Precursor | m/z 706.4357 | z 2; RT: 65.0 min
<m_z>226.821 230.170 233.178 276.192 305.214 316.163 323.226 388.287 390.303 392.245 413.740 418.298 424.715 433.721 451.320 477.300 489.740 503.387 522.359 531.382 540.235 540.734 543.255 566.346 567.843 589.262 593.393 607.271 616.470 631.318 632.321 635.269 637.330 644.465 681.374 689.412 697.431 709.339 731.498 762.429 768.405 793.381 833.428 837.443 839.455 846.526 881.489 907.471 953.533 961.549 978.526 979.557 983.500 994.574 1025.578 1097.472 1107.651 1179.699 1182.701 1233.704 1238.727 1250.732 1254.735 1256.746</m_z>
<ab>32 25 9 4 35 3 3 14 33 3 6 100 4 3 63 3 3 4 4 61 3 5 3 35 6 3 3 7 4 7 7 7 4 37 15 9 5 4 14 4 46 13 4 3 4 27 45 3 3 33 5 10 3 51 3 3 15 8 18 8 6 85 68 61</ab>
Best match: (tmtpro)-IILSDDK(tmtpro)
Certainty: almost certain, 99%
Mods: a TMTpro tag on the N-terminus and a TMTpro tag on K7
Formula: C51[13C]14H112N10[15N]4O19
Error: -0.8 ppm
Bond coverage: 6 of 6
Precursor neutral mass: 1410.857 Da
Peak labels: 418.298: b1+ | 451.320: y1+ | 531.382: b2+ | 994.574: y6+ | 768.405: y4+ | 881.489: y5+ | 644.465: b3+ | 566.346: y2+ | 305.214: intact tag | 390.303: a1+ | 961.549: b6+ | 846.526: b5+ | 681.374: y3+ | 731.498: b4+ | 697.431: prec-H2O++ | 616.470: a3+ | 503.387: a2+

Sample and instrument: Proteolysis: trypsin. Instrument | Orbitrap Fusion Lumos.